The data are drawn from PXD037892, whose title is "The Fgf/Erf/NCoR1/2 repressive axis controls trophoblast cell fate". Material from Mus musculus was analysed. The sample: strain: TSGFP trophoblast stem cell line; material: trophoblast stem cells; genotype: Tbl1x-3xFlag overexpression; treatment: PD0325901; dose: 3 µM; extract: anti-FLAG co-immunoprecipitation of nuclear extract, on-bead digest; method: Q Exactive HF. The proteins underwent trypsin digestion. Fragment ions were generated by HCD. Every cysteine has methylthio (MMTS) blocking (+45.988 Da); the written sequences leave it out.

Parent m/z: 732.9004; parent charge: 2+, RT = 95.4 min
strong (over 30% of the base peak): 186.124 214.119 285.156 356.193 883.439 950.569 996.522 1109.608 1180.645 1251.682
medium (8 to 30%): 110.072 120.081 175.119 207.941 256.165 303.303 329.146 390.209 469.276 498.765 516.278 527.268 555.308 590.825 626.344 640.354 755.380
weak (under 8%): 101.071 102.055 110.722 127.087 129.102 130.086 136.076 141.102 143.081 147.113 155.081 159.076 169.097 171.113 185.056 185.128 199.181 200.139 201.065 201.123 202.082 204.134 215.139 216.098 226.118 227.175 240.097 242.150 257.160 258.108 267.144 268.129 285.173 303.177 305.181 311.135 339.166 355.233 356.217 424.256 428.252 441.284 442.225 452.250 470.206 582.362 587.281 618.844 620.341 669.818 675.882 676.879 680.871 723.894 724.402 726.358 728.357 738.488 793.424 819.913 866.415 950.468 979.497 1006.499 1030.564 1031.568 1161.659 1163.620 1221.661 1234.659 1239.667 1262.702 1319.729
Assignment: NVAAIIQDIHSQR (firm, 99%)
Mass error: +1.2 ppm
Matched intensity: 75%
Backbone bonds with an ion: 12 of 12
Source protein: RNA-binding protein 20 (Rbm20, Q3UQS8)
Residues: 607-619
Species: Mus musculus
Neutral mass: 1463.786 Da
Residues whose order the peaks leave open: none
Annotation: 101.07 = Q immonium; 110.07 = H immonium; 143.08 = internal AA; 171.11 = internal VA; 175.12 = y1; 185.13 = internal AI; 186.12 = a2; 199.18 = internal II-28; 214.12 = b2; 216.10 = internal SQ; 227.18 = internal II; 242.15 = internal IQ; 256.17 = internal AAI; 257.16 = a3; 267.14 = b3-18; 268.13 = b3-17; 285.16 = b3; 303.18 = y2; 339.17 = b4-17; 355.23 = internal IIQ; 356.19 = b4; 390.21 = y3; 441.28 = a5; 442.23 = y7^2; 452.25 = b5-17; 469.28 = b5; 498.77 = y8^2; 527.27 = y4; 555.31 = y9^2; 582.36 = b6; 590.83 = y10^2; 626.34 = y11^2; 640.35 = y5; 675.88 = y12^2; 723.89 = prec-18^2; 755.38 = y6; 866.42 = y7-17; 883.44 = y7; 979.50 = y8-17; 996.52 = y8; 1109.61 = y9; 1163.62 = y10-17; 1180.65 = y10; 1234.66 = y11-17; 1251.68 = y11